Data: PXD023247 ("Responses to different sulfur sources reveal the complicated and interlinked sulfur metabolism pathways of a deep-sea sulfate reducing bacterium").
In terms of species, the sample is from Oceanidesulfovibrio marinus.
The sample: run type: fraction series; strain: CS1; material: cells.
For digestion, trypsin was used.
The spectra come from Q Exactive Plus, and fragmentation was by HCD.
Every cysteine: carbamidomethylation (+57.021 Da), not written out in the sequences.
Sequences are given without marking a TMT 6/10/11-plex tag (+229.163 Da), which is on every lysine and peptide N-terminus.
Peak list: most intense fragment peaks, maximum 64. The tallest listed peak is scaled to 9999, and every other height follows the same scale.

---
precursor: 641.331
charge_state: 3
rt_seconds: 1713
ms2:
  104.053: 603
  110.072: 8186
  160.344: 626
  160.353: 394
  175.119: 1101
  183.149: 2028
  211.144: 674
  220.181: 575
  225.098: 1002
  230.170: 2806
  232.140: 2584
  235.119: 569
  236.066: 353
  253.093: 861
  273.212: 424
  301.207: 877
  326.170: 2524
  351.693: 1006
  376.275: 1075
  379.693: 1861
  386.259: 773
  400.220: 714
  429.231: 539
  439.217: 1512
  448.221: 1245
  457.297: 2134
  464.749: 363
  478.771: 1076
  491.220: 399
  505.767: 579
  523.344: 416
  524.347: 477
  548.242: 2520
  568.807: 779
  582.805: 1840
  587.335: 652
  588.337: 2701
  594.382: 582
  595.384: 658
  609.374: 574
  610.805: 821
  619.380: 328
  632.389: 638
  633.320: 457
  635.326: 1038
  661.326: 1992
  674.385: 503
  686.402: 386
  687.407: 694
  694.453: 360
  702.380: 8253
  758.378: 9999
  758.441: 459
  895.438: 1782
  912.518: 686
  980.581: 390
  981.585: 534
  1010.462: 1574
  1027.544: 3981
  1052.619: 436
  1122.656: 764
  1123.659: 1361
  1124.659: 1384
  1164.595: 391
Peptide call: unidentified